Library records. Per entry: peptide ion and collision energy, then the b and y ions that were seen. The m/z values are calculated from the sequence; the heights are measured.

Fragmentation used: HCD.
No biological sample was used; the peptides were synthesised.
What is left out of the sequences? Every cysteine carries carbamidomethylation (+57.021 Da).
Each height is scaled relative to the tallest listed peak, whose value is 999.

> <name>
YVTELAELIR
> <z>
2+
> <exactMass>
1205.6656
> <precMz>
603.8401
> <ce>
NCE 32
mass	Relative intensity	ion
175.119	60	y1
263.139	200	b2
288.203	30	y2
364.187	40	b3
401.287	70	y3
493.229	20	b4
530.330	100	y4
601.367	310	y5
714.451	340	y6
843.493	200	y7
944.541	999	y8
1043.609	60	y9

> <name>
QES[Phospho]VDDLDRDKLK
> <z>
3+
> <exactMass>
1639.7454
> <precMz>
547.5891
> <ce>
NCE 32
mass	Relative intensity	ion
147.113	200	y1
258.108	20	b2
260.197	60	y2
330.214	40	y5²⁺
387.727	20	y6²⁺
388.292	70	y3
444.269	180	y7²⁺
501.783	230	y8²⁺
559.296	999	y9²⁺
608.830	100	y10²⁺
659.420	30	y5
692.329	40	y11²⁺
747.827	20	b12²⁺
774.447	90	y6
887.531	20	y7
1002.558	10	y8

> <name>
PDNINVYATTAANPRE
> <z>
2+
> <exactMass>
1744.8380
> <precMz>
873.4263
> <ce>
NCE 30
mass	Relative intensity	ion
213.087	50	b2
327.130	125	b3
401.214	175	y3
440.214	75	b4
515.257	125	y4
554.257	175	b5
586.294	100	y5
653.325	150	b6
657.331	100	y6
758.379	175	y7
799.900	50	b15²⁺
816.389	50	b7
859.427	400	y8
930.464	450	y9
1093.527	999	y10
1192.596	225	y11
1306.639	100	y12

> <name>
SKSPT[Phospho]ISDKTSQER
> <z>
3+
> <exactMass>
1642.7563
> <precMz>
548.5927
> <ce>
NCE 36
mass	Relative intensity	ion
175.119	230	y1
216.134	589	b2
303.166	210	b3
304.162	70	y2
374.701	170	y6²⁺
432.220	170	y3
475.731	240	y8²⁺
519.252	470	y4
532.273	230	y9²⁺
620.300	999	y5
748.395	420	y6
863.422	260	y7
950.454	809	y8
1063.538	230	y9

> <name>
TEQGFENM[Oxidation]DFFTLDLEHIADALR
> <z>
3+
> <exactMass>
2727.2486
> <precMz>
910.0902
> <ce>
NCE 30
mass	Relative intensity	ion
175.119	343	y1
231.098	999	b2
288.203	73	y2
359.156	427	b3
359.240	895	y3
398.227	281	y7²⁺
416.178	375	b4
462.749	42	y8²⁺
474.267	260	y4
519.291	156	y9²⁺
545.304	958	y5
563.246	135	b5
576.804	291	y10²⁺
633.346	250	y11²⁺
658.388	603	y6
683.870	468	y12²⁺
757.404	468	y13²⁺
795.447	780	y7
830.938	427	y14²⁺
888.452	500	y15²⁺
924.490	593	y8
961.969	323	y16²⁺
1018.991	427	y17²⁺
1037.574	520	y9
1083.512	281	y18²⁺
1152.601	801	y10
1157.046	125	y19²⁺
1185.557	302	y20²⁺
1265.685	343	y11
1366.733	437	y12
1513.801	239	y13